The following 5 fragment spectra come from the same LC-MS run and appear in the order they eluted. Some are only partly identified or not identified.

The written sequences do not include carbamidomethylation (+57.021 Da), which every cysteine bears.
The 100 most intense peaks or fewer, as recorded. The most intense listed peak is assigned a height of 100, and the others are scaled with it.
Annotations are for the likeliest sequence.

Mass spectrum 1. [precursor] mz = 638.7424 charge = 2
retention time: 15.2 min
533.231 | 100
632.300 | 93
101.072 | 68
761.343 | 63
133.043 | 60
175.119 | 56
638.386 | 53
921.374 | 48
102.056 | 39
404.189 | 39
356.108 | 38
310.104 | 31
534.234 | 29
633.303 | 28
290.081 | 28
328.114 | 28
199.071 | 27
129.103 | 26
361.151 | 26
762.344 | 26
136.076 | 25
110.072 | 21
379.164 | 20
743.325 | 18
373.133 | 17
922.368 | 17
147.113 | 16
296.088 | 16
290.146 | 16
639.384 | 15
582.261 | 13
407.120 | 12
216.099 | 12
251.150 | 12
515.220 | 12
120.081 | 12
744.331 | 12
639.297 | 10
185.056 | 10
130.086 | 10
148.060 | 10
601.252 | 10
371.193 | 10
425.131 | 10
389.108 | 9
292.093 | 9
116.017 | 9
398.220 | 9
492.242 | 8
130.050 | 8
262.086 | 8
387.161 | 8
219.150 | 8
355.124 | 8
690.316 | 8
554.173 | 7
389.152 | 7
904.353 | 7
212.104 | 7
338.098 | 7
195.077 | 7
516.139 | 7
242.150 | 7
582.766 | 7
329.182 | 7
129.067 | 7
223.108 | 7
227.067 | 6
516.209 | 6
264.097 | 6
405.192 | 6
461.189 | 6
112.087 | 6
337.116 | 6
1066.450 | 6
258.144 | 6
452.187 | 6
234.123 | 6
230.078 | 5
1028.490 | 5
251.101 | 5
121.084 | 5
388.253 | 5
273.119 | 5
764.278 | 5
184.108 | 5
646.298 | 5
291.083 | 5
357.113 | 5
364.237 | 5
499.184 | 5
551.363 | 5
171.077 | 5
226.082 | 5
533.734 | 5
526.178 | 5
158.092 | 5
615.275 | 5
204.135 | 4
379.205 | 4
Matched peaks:
175.119 → y1+
290.146 → y2+
404.189 → y3+
533.231 → y4+
632.300 → y5+
761.343 → y6+
921.374 → y7+
461.189 → y7++
227.067 → b2+
356.108 → b3+
516.139 → b4+
158.092 → y1-NH3+
273.119 → y2-NH3+
387.161 → y3-NH3+
515.220 → y4-H2O+
516.209 → y4-NH3+
615.275 → y5-NH3+
904.353 → y7-NH3+
452.187 → y7-H2O++
338.098 → b3-H2O+
199.071 → a2+
328.114 → a3+
230.078 → internal ND
262.086 → internal EC-CO
290.081 → internal EC
389.152 → internal CEV
102.056 → E immonium
112.087 → R-NH3 immonium
133.043 → C(cam) immonium
291.083 → internal EC isotope
357.113 → b3+ isotope
405.192 → y3+ isotope
534.234 → y4+ isotope
633.303 → y5+ isotope
762.344 → y6+ isotope
Leading candidate: N[-17.0265]EECEVENDR (0.70) or anything else (0.30)
Precursor neutral mass: 1275.470 Da

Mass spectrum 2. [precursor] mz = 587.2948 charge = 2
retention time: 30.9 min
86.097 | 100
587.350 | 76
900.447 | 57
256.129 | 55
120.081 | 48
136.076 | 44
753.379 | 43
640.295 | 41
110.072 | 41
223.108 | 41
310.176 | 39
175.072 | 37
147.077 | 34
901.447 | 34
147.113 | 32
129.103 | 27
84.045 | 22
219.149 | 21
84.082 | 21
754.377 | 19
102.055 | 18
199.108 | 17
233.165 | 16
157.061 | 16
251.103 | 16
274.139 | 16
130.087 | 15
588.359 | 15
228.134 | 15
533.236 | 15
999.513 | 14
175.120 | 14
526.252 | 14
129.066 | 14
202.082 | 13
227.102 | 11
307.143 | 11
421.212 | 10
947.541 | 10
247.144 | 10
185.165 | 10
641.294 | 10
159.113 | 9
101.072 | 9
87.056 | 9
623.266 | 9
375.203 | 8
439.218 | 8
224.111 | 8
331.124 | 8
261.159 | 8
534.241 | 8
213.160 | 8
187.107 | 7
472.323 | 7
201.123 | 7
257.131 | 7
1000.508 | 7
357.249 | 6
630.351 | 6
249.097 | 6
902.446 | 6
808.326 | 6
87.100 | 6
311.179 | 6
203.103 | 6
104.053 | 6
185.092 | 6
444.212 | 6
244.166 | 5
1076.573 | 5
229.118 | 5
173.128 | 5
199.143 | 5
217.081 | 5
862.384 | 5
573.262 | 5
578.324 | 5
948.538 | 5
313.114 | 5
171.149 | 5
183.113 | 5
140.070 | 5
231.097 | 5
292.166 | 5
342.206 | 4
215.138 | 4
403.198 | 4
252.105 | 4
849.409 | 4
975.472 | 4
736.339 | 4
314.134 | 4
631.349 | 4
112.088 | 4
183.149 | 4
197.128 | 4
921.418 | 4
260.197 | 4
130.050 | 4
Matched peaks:
147.113 → y1+
310.176 → y2+
439.218 → y3+
526.252 → y4+
640.295 → y5+
753.379 → y6+
900.447 → y7+
999.513 → y8+
175.072 → b2+
274.139 → b3+
421.212 → b4+
129.103 → y1-H2O+
130.087 → y1-NH3+
292.166 → y2-H2O+
623.266 → y5-NH3+
157.061 → b2-H2O+
256.129 → b3-H2O+
403.198 → b4-H2O+
147.077 → a2+
159.113 → internal SV-CO
187.107 → internal SV
202.082 → internal NS
217.081 → internal SE
219.149 → internal VF-CO
228.134 → internal IN
233.165 → internal FI-CO
247.144 → internal VF
261.159 → internal FI
313.114 → internal NSE-H2O
331.124 → internal NSE
375.203 → internal FIN
444.212 → internal INSE
84.045 → E-H2O immonium
84.082 → K-NH3 immonium
86.097 → L/I immonium
87.056 → N immonium
102.055 → E immonium
120.081 → F immonium
136.076 → Y immonium
87.100 → L/I immonium isotope
257.131 → b3-H2O+ isotope
311.179 → y2+ isotope
641.294 → y5+ isotope
754.377 → y6+ isotope
901.447 → y7+ isotope
902.446 → y7+ 2nd isotope
1000.508 → y8+ isotope
Leading candidate: SSVFINSEYK (0.99)
Chemical formula: C53H80N12O18
Mass error: +3.1 ppm
Intensity explained: 66%
Precursor neutral mass: 1172.575 Da
Specificity: one end was not made by the enzyme
Order taken from the database: none

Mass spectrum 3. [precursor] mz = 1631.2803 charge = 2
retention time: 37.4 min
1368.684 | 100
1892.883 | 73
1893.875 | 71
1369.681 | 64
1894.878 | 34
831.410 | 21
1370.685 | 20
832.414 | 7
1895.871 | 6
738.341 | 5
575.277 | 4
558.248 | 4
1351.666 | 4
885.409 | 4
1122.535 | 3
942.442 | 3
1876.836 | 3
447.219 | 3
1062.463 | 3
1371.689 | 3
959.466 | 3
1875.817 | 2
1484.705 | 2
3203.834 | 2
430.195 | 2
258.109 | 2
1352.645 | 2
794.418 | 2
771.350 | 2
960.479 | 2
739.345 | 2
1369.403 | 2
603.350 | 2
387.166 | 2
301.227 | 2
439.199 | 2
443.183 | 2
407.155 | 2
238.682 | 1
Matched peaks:
831.410 → y11+
1352.645 → b15+
1892.883 → y22-NH3+
832.414 → y11+ isotope
1893.875 → y22-NH3+ isotope
1894.878 → y22-NH3+ 2nd isotope
1895.871 → y22-NH3+ 3rd isotope
Leading candidate: MAQAAGPAGGGEPRTEAVGGEGPREPGAAGGAAGGSR (0.35) or anything else (0.65)
Precursor neutral mass: 3260.546 Da

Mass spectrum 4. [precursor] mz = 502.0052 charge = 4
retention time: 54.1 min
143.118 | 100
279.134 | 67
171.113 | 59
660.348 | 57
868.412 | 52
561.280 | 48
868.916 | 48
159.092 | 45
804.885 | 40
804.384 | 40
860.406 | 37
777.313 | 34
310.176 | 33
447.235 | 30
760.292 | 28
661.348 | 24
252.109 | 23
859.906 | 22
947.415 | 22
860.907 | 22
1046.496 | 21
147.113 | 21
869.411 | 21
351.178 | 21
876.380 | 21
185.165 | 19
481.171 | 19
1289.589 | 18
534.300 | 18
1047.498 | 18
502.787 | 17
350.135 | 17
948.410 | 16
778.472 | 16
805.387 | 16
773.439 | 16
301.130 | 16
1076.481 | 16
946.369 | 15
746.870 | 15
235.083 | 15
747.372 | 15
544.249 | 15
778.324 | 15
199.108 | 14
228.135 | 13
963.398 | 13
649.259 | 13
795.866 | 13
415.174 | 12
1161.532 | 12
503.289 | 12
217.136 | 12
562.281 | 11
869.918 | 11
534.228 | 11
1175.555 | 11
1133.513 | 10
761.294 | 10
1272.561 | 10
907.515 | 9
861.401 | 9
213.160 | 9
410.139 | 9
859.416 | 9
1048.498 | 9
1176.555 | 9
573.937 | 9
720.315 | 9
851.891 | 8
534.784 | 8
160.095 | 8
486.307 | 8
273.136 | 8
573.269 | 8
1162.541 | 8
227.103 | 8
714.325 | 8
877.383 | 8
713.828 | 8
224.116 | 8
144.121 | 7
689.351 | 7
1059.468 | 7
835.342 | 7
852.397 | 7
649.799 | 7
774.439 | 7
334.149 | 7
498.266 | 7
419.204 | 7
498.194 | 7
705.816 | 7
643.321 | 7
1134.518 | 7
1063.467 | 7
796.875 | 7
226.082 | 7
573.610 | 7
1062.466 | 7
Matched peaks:
147.113 → y1+
310.176 → y2+
447.235 → y3+
561.280 → y4+
660.348 → y5+
773.439 → y6+
689.351 → y10++
746.870 → y11++
804.384 → y12++
868.412 → y13++
171.113 → b2+
1046.496 → b9+
544.249 → y4-NH3+
643.321 → y5-NH3+
795.866 → y12-NH3++
859.416 → y13-H2O++
859.906 → y13-NH3++
143.118 → a2+
185.165 → internal LV-CO
213.160 → internal LV
224.116 → internal NH-CO
228.135 → internal VQ
252.109 → internal NH
273.136 → internal HY-CO
301.130 → internal HY
351.178 → internal VNH
415.174 → internal NHY
419.204 → internal DRF
534.228 → internal DDRF
159.092 → W immonium
144.121 → a2+ isotope
160.095 → W immonium isotope
562.281 → y4+ isotope
661.348 → y5+ isotope
747.372 → y11++ isotope
774.439 → y6+ isotope
804.885 → y12++ isotope
805.387 → y12++ 2nd isotope
860.406 → y13-NH3++ isotope
860.907 → y13-NH3++ 2nd isotope
868.916 → y13++ isotope
869.411 → y13++ 2nd isotope
869.918 → y13++ 3rd isotope
1047.498 → b9+ isotope
1048.498 → b9+ 2nd isotope
Leading candidate: VAVQDDRFDWLVNHYK (0.99)
Chemical formula: C92H133N25O26
Mass error: +3.2 ppm
Intensity explained: 60%
Precursor neutral mass: 2003.992 Da
Order taken from the database: V1-A2, R7-D9

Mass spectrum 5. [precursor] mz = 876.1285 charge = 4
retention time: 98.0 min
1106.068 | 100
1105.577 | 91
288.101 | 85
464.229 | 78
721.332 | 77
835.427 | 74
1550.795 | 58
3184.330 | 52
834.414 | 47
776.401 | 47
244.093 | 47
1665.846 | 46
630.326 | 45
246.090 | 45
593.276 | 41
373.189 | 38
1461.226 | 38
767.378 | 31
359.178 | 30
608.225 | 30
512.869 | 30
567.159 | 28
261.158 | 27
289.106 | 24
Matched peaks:
464.229 → y4+
593.276 → y5+
721.332 → y6+
834.414 → y7+
246.090 → b2+
359.178 → b3+
Leading candidate: MNIDQIEDLQDQMEDMLDMNNEIQEAMSR via the M+2 peak (0.55) or anything else (0.45)
Precursor neutral mass: 3500.485 Da (M+2 peak)

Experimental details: Proteins were proteolysed with trypsin. Fragment ions were generated by HCD.